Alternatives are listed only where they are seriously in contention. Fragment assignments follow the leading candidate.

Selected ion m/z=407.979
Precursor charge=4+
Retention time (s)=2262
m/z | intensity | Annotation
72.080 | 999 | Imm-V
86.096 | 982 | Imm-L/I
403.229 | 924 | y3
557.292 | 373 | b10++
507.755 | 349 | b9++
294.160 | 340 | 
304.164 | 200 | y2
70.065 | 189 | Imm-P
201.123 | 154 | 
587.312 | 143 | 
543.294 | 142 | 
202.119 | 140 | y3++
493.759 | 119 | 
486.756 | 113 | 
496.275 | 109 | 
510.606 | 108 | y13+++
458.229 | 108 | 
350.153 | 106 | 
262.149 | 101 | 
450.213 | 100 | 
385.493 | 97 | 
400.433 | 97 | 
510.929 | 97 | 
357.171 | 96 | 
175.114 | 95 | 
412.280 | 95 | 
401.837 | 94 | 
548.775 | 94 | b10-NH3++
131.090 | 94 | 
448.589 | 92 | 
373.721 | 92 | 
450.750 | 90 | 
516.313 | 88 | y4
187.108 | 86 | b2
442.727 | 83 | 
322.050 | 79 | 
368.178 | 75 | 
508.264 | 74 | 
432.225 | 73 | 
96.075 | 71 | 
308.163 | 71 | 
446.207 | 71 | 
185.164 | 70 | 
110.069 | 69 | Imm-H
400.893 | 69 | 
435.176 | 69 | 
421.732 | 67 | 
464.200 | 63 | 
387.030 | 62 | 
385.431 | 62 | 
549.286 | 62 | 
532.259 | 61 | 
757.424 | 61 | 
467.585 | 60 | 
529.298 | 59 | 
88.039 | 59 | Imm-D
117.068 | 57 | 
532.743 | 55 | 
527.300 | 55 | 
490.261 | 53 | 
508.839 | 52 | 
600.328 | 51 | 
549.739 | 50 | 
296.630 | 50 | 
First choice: VSGLHHPK[+43.0058]DVIVER
Confidence in the match: 35%
Neutral mass: 1627.887 Da

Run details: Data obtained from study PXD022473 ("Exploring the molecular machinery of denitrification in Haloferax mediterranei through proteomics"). Species: Haloferax mediterranei ATCC 33500. Conditions of this sample: strain: R-4 (ATCC 33500); material: membrane fraction (detergent micelles); genotype: wild type; treatment: anaerobic with 50 mM nitrate (denitrifying); time: 6 days anaerobic incubation; medium: 20% salt water with 0.5% yeast extract; extract: Triton X-100 solubilised membrane proteins; method: reversed-phase peptide LC, positive ESI QTOF, Auto MS/MS. Enzymatic digestion was performed using trypsin. The spectra were recorded with CID fragmentation.